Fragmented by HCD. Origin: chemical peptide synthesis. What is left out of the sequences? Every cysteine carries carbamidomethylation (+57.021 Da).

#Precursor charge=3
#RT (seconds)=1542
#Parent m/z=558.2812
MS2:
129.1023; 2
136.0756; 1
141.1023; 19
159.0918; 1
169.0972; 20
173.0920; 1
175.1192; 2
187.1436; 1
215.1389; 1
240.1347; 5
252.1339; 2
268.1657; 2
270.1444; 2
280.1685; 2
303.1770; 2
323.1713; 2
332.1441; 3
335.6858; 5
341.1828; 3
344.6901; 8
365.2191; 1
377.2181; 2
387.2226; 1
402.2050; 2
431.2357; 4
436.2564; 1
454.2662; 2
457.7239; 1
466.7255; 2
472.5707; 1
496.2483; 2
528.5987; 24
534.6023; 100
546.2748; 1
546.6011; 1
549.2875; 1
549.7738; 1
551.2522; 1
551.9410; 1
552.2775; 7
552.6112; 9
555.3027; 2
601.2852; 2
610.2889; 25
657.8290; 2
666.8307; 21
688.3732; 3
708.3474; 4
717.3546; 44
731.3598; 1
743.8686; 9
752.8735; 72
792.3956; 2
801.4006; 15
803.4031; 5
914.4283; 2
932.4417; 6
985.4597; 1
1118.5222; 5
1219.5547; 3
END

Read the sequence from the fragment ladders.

A precursor at m/z 558.2812 with charge 3+ means a neutral mass of 1671.822 Da.

With water plus a proton (19.018) as the starting point, the y ladder from the C-terminus reads:
y1 175.1192: +156.1014 = R
y2 303.1770: +128.0578 = Q
y3 431.2357: +128.0587 = Q
y5 688.3732: +257.1375 = possibly E + K, or R + T (order not shown)
y6 803.4031: +115.0299 = D
y7 932.4417: +129.0386 = E
y8 1118.5222: +186.0805 = W
Intact peptide (MH+) less the final y ion: 554.31 = residues not identified by this step

b ions, from the N-terminus, starting at a proton (1.007):
b2 169.0972: +168.0899 = possibly A + P (order not shown)
b3 240.1347: +71.0375 = A
b4 341.1828: +101.0481 = T
b5 454.2662: +113.0834 = L/I
b? 985.4597: +531.1935 = residues not identified by this step

Joining the ladders at b 454.2662 and y 1118.5222: 101.05 = T

Partial sequence: (168.0899 Da)ATLTWED(257.1375 Da)QQR. Mass does not tell L from I, so L stands for either.

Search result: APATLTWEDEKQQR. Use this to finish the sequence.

168.0899: AP, 168.090 by calculation
257.1375: EK, 257.138 by calculation
Total: 1671.822 Da calculated, 1671.822 Da from the precursor.

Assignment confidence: confident, 99%
Peak identities:
141.1023: a2
159.0918: W immonium
169.0972: b2
173.0920: int(AT)
175.1192: y1
187.1436: int(TL-CO)
215.1389: int(TL)
240.1347: b3
252.1339: int(PAT-H2O)
270.1444: int(PAT)
280.1685: y4^2
303.1770: y2
323.1713: b4-H2O
335.6858: y5-H2O^2
341.1828: b4
344.6901: y5^2
387.2226: int(ATLT)
402.2050: y6^2
431.2357: y3
436.2564: b5-H2O
454.2662: b5
457.7239: y7-H2O^2
466.7255: y7^2
534.6023: y13^3
551.2522: y8-NH3^2
552.2775: p-H2O^3
552.6112: p-NH3^3
601.2852: y9-H2O^2
610.2889: y9^2
657.8290: y10-H2O^2
666.8307: y10^2
688.3732: y5
708.3474: y11-H2O^2
717.3546: y11^2
743.8686: y12-H2O^2
752.8735: y12^2
792.3956: y13-H2O^2
801.4006: y13^2
803.4031: y6
914.4283: y7-H2O
932.4417: y7
985.4597: b9
1118.5222: y8